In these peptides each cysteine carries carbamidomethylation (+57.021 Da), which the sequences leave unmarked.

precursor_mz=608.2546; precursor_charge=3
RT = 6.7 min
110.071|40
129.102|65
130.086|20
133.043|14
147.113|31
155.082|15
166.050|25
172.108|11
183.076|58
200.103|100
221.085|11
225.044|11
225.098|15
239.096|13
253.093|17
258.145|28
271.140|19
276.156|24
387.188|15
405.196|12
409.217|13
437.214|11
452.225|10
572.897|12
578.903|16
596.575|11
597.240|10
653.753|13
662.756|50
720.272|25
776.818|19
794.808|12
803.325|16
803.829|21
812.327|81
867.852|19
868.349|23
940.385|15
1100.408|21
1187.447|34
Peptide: AQALDHSCSCCKEEK, probability 99%
Molecular formula: C70H115N23O28S3 | Theoretical neutral mass: 1821.7444 Da | Precursor error: -1.3 ppm
Ions assigned: 110.071 = Imm-H, 129.102 = y1-18, 130.086 = y1-17, 133.043 = Imm-C(cam), 147.113 = y1, 172.108 = a2, 183.076 = b2-17, 200.103 = b2, 225.098 = HS internal, 253.093 = DH internal, 258.145 = y2-18, 271.140 = b3, 276.156 = y2, 387.188 = y3-18, 405.196 = y3, 437.214 = ALDH internal, 653.753 = y10-18(2+), 662.756 = y10(2+), 720.272 = y11(2+), 776.818 = y12(2+), 803.325 = y13-18(2+), 803.829 = y13-18(2+) iso1, 812.327 = y13(2+), 867.852 = y14-17(2+), 868.349 = y14-17(2+) iso1, 940.385 = y7, 1100.408 = y8, 1187.447 = y9

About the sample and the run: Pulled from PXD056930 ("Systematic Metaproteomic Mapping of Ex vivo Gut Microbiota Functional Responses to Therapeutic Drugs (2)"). The study tests how 312 therapeutic compounds affect the metaproteomes of six ex vivo cultured human gut microbiota, looking at functional redundancy and antimicrobial resistance proteins. This deposit holds two label-free runs from the drug-screen plates. Sample conditions: organism: human gut metagenome; material: feces (ex vivo cultured gut microbiota). The protease used was trypsin. Fragment spectra were generated by HCD and measured on Orbitrap Exploris 480.